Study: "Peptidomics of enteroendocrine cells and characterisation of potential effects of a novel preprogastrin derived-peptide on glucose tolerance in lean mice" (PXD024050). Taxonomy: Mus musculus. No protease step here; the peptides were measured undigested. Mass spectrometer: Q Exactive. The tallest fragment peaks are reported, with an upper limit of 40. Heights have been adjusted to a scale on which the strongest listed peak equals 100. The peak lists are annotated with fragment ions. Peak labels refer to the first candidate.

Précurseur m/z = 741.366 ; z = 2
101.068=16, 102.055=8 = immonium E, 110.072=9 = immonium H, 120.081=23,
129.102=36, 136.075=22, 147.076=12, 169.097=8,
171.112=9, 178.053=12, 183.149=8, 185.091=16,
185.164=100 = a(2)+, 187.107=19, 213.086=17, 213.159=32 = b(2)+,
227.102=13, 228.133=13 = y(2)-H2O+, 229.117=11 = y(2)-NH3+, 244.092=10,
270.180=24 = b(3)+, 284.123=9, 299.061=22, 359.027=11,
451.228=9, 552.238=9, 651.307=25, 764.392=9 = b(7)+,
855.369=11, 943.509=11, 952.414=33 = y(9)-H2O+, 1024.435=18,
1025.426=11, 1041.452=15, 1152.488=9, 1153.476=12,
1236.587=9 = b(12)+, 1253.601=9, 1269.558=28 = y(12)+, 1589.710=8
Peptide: VIGLEDHVGSNDQV - highly likely
Theoretical neutral mass: 1480.7158 Da | Cleavages seen: 4 of 13 | Residues whose order the peaks leave open: V1-I2, L4-H7, V8-D12, Q13-V14